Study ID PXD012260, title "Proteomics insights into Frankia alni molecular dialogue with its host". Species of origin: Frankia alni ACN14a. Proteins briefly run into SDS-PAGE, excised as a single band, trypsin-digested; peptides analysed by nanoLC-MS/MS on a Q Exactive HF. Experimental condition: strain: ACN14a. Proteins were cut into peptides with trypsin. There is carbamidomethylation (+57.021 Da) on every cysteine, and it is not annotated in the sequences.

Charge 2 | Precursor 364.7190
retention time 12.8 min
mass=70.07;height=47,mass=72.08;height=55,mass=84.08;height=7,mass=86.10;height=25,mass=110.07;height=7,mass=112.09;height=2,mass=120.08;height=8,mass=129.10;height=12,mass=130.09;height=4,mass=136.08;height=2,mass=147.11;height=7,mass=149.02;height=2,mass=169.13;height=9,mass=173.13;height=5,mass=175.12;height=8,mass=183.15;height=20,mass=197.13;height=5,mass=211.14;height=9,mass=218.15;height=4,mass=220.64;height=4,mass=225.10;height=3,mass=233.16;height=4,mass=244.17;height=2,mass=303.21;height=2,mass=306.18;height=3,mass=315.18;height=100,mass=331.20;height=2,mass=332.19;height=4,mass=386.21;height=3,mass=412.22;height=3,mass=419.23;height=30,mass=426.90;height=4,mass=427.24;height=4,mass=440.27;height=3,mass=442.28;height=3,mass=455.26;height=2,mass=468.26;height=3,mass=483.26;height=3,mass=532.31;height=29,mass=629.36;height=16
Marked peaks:
y1 +K 147.11
y2 +A 218.15
y3 +N 332.19
y4 +S 419.23
y5 +L 532.31
y6 +P 629.36
y6²⁺ 315.18
b2 +VP 197.13
y1-H2O 129.10
y1-NH3 130.09
y6-H2O²⁺ 306.18
a2 169.13
int. PL-CO 183.15
int. PL 211.14
int. LSNA 386.21
int. PLSN 412.22
int. PLSNA 483.26
Imm-P 70.07
Imm-V 72.08
Imm-K-NH3 84.08
Imm-L/I 86.10
Ranked matches:
- VPLSNAK (confidence 0.99)
Modifications: none
Molecular formula: C32H57N9O10
Precursor error: +0.8 ppm
Intensity explained: 85%
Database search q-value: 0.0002
Protein's organism: Frankia alni
Precursor neutral mass: 727.423 Da
Order taken from the database: none